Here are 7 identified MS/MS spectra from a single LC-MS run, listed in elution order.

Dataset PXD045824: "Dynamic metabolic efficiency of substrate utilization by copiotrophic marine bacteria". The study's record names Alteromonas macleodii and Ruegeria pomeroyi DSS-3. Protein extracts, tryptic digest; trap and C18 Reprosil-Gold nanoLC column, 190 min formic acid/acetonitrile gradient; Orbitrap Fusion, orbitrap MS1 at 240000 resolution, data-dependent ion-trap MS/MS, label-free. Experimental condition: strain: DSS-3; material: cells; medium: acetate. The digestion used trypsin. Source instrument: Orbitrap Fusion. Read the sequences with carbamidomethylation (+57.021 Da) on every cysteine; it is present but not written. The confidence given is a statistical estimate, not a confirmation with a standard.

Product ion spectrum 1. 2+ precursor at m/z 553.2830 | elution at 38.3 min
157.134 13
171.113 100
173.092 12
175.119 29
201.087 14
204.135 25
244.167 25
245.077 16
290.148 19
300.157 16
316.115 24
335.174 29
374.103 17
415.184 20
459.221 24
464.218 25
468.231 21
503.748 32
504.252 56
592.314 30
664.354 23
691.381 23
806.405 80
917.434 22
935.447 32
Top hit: VAEDVKEMGK
ID confidence: 99%
Other candidates: -
Identified fragments: 204.135 (y2); 335.174 (y3); 464.218 (y4); 592.314 (y5); 691.381 (y6); 806.405 (y7); 935.447 (y8); 468.231 (y8(2+)); 503.748 (y9(2+)); 171.113 (b2); 300.157 (b3); 415.184 (b4); 917.434 (y8-H2O); 459.221 (y8-H2O(2+)); 173.092 (internal AE-CO); 201.087 (internal AE); 245.077 (internal ED); 316.115 (internal AED)

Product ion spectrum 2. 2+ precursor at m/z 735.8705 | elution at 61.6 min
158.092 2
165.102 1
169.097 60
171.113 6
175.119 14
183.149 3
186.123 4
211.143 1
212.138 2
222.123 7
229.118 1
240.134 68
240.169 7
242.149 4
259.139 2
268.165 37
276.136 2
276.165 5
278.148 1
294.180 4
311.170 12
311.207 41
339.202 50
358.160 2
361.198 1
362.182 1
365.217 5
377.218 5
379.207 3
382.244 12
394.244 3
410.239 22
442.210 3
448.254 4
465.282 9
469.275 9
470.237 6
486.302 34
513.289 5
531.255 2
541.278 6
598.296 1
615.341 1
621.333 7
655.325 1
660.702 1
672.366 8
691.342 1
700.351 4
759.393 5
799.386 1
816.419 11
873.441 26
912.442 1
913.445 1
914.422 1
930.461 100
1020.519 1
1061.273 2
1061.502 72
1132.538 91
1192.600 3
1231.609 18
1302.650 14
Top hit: APAVAMGGGSGEPITR
ID confidence: 99%
Other candidates: -
Identified fragments: 175.119 (y1); 276.165 (y2); 486.302 (y4); 615.341 (y5); 672.366 (y6); 759.393 (y7); 816.419 (y8); 873.441 (y9); 930.461 (y10); 1061.502 (y11); 531.255 (y11(2+)); 1132.538 (y12); 1231.609 (y13); 1302.650 (y14); 700.351 (y15(2+)); 169.097 (b2); 240.134 (b3); 339.202 (b4); 410.239 (b5); 541.278 (b6); 598.296 (b7); 655.325 (b8); 158.092 (y1-NH3); 259.139 (y2-NH3); 469.275 (y4-NH3); 691.342 (y15-H2O(2+)); 222.123 (b3-H2O); 212.138 (a3); 311.207 (a4); 382.244 (a5); 171.113 (internal AV); 183.149 (internal PI-CO); 211.143 (internal PI); 242.149 (internal AVA); 268.165 (internal PAV)

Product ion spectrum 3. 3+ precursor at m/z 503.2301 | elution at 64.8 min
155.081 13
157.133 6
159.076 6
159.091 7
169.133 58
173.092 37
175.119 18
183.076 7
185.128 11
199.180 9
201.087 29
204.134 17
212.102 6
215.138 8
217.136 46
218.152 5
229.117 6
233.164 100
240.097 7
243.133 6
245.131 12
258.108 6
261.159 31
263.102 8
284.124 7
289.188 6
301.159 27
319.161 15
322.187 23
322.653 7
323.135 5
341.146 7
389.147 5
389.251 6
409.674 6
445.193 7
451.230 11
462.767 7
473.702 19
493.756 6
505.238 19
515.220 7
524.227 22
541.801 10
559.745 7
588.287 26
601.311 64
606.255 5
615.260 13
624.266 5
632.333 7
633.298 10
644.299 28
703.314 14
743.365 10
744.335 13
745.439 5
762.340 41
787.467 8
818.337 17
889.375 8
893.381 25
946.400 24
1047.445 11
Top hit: FIEATGADDHEFR
ID confidence: 99%
Other candidates: -
Identified fragments: 175.119 (y1); 322.187 (y2); 451.230 (y3); 588.287 (y4); 703.314 (y5); 818.337 (y6); 409.674 (y6(2+)); 889.375 (y7); 445.193 (y7(2+)); 946.400 (y8); 473.702 (y8(2+)); 1047.445 (y9); 524.227 (y9(2+)); 559.745 (y10(2+)); 624.266 (y11(2+)); 261.159 (b2); 515.220 (y9-H2O(2+)); 615.260 (y11-H2O(2+)); 233.164 (a2)

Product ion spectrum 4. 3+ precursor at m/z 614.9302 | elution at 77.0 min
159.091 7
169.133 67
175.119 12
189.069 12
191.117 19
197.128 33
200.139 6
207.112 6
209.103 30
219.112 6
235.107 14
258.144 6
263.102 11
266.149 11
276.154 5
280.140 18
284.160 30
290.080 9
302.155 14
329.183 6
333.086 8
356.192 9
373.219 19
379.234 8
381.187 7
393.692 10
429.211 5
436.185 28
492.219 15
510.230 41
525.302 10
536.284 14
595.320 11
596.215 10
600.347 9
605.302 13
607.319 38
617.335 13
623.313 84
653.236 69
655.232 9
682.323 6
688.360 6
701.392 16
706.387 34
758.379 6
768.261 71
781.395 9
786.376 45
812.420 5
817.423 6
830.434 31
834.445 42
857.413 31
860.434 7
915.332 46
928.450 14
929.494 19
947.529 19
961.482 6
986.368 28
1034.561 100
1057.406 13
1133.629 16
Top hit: AHATEIYAAFDGCCEK
ID confidence: 99%
Other candidates: -
Identified fragments: 276.154 (y2); 436.185 (y3); 596.215 (y4); 653.236 (y5); 768.261 (y6); 915.332 (y7); 986.368 (y8); 1057.406 (y9); 209.103 (b2); 280.140 (b3); 381.187 (b4); 510.230 (b5); 623.313 (b6); 786.376 (b7); 393.692 (b7(2+)); 857.413 (b8); 429.211 (b8(2+)); 928.450 (b9); 258.144 (y2-H2O); 492.219 (b5-H2O); 605.302 (b6-H2O); 595.320 (a6); 758.379 (a7); 191.117 (internal AF-CO); 207.112 (internal YA-CO); 219.112 (internal AF); 235.107 (internal YA); 263.102 (internal FD); 290.080 (internal CE); 333.086 (internal DGC)
Probably co-isolated: QRPAGDGVVTGWGTINGR/3 at m/z 614.32, with 175.119 (y1); 617.335 (y6); 682.323 (b7); 781.395 (b8); 860.434 (y8); 961.482 (y9)

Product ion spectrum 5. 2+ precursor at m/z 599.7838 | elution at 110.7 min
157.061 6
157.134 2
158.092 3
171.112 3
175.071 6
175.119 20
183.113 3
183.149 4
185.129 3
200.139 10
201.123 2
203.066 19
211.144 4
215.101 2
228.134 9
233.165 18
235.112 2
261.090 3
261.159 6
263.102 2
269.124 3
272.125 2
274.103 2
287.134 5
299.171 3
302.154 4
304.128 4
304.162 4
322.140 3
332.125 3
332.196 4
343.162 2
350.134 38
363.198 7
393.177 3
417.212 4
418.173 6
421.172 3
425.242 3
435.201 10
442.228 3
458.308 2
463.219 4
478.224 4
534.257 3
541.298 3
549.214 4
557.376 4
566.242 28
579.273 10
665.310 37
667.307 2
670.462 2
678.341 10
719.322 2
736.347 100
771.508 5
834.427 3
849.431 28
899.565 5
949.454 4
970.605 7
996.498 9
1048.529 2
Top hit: SDFIAVMMER
ID confidence: 99%
Other candidates: -
Identified fragments: 175.119 (y1); 304.162 (y2); 435.201 (y3); 566.242 (y4); 665.310 (y5); 736.347 (y6); 849.431 (y7); 996.498 (y8); 203.066 (b2); 350.134 (b3); 463.219 (b4); 534.257 (b5); 158.092 (y1-NH3); 287.134 (y2-NH3); 418.173 (y3-NH3); 549.214 (y4-NH3); 719.322 (y6-NH3); 332.125 (b3-H2O); 175.071 (a2); 322.140 (a3); 157.134 (internal IA-CO); 171.112 (internal AV); 185.129 (internal IA); 233.165 (internal FI-CO); 261.090 (internal ME); 261.159 (internal FI); 263.102 (internal DF); 302.154 (internal AVM); 332.196 (internal FIA)

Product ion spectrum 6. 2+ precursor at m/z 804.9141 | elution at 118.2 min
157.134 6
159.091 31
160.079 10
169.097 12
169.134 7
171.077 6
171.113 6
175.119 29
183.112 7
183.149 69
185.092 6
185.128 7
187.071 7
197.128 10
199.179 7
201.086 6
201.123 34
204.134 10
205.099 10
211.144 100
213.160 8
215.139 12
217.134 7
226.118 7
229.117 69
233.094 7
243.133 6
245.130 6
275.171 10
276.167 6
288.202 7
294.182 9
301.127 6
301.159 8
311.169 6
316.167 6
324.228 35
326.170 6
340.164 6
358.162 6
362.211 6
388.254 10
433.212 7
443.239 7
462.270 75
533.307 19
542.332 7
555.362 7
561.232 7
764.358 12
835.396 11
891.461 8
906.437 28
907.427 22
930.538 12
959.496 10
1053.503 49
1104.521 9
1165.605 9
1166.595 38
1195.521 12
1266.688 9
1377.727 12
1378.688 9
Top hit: MTPLIFAATCDLAGK
ID confidence: 90%
Other candidates: -
Identified fragments: 204.134 (y2); 275.171 (y3); 388.254 (y4); 764.358 (y7); 835.396 (y8); 906.437 (y9); 1053.503 (y10); 1166.595 (y11); 233.094 (b2); 205.099 (a2)

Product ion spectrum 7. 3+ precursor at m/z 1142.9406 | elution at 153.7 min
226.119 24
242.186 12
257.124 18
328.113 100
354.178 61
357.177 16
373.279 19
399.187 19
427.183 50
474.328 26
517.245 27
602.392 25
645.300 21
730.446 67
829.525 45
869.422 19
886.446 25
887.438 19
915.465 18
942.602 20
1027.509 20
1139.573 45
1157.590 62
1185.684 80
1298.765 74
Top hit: ASLPQQYQQLPDDVLFDGILDQLVQQTLLK
ID confidence: 90%
Other candidates: -
Identified fragments: 373.279 (y3); 474.328 (y4); 602.392 (y5); 730.446 (y6); 829.525 (y7); 942.602 (y8); 1185.684 (y10); 1298.765 (y11); 1157.590 (b10); 242.186 (y2-H2O); 1139.573 (b10-H2O); 226.119 (internal PQ); 257.124 (internal QQ); 328.113 (internal PDD); 354.178 (internal PQQ); 357.177 (internal LDQ); 427.183 (internal PDDV); 645.300 (internal PQQYQ)